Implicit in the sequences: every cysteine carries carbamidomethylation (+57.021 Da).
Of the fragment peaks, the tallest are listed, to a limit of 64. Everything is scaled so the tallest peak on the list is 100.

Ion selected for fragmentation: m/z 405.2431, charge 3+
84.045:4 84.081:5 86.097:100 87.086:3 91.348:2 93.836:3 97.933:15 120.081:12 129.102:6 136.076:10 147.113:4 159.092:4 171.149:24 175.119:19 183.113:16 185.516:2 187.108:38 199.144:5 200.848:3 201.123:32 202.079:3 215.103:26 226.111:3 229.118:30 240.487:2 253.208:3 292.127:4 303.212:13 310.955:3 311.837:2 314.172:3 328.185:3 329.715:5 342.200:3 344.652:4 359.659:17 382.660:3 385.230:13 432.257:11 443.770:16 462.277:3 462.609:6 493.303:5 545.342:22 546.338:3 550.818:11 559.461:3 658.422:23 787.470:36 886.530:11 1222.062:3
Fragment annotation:
* 175.119 = y1 +R
* 303.212 = y2 +K
* 432.257 = y3 +E
* 545.342 = y4 +L
* 658.422 = y5 +L
* 329.715 = y5^2+
* 787.470 = y6 +E
* 886.530 = y7 +V
* 443.770 = y7^2+
* 493.303 = y8^2+ +V
* 550.818 = y9^2+ +D
* 229.118 = b2 +LD
* 328.185 = b3 +V
* 385.230 = y6-H2O^2+
* 201.123 = a2
* 171.149 = internal-VV-CO
* 187.108 = internal-DV-CO
* 199.144 = internal-VV
* 215.103 = internal-DV
* 314.172 = internal-DVV
* 342.200 = internal-VEL
* 84.045 = immonium E-H2O
* 84.081 = immonium K-NH3
* 86.097 = immonium L/I
Sequence: LDVVELLEKR
Confidence in the match: very high, 99%
Precursor error: -0.3 ppm
Explained intensity: 76%
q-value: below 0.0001
Neutral mass: 1212.707 Da
Order not shown by the fragments: none

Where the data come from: Sample from Nematostella vectensis. Proteins were cut into peptides with trypsin. For these measurements the instrument was Q Exactive and fragmentation was done by HCD.